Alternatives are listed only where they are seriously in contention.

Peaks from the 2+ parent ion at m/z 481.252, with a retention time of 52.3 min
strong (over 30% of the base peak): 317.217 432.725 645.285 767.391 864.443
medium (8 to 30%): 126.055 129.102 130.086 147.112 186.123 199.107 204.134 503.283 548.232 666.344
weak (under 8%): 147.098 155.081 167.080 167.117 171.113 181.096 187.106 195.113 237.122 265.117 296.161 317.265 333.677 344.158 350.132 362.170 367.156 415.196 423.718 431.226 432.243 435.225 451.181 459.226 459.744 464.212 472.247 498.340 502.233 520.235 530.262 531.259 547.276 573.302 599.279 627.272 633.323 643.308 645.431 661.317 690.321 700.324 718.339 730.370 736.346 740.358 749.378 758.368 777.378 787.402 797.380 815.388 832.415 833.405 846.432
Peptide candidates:
* [+42.0106]-MKDIDIGK [0.75]
* PPYTVAADK [0.05]
Precursor neutral mass: 960.489 Da
Ions assigned under the best match: 129.102 is y1-H2O+; 130.086 is y1-NH3+; 147.112 is y1+; 186.123 is y2-H2O+; 187.106 is y2-NH3+; 204.134 is y2+; 317.217 is y3+; 432.243 is y4+; 472.247 is parent-H2O++; 530.262 is b4+; 627.272 is b5-H2O+; 645.285 is b5+; 740.358 is b6-H2O+; 758.368 is b6+; 787.402 is a7+; 797.380 is b7-H2O+; 815.388 is b7+

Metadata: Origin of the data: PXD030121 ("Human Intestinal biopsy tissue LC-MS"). The analysed material came from Homo sapiens. Experimental condition: material: colon biopsy tissue; clinical group: severe ulcerative colitis; treatment: none (no infliximab history). enzyme=trypsin. Instrument used: Orbitrap Exploris 480. Fragmentation used: HCD.